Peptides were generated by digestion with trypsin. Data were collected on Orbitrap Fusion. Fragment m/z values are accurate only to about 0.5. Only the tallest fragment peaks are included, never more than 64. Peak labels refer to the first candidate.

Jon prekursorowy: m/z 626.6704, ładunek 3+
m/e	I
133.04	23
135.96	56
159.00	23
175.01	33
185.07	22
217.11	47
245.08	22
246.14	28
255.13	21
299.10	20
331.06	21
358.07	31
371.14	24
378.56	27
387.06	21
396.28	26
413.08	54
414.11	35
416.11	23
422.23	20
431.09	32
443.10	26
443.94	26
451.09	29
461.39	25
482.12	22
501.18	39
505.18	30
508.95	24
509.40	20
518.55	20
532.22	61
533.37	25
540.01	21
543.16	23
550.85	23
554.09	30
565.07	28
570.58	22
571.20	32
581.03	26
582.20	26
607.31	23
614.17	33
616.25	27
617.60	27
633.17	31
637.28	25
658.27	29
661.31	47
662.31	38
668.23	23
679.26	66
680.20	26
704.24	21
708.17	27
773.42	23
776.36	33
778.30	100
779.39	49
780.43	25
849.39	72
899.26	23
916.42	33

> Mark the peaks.
246.14 is y2 +VK, 431.09 is y4 +QG, 532.22 is y5 +T, 679.26 is y6 +F, 778.30 is y7 +V, 849.39 is y8 +A, 633.17 is y12++, 245.08 is b2 +MI, 501.18 is b5 +ANA, 614.17 is b6 +L, 916.42 is b9 +AAC(+57.02), 550.85 is b11++ +LA, 668.23 is b7-NH3, 217.11 is a2, 413.08 is b4-NH3 or y4-H2O, 533.37 is y5 iso1, 680.20 is y6 iso1, 779.39 is y7 iso1

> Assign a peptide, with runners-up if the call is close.
MIANALAAC(+57.02)LAVFTQGVK (99%)

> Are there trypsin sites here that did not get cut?
Missed sites: 0.

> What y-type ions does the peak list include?
y2, y4, y5, y6, y7, y8 and y12.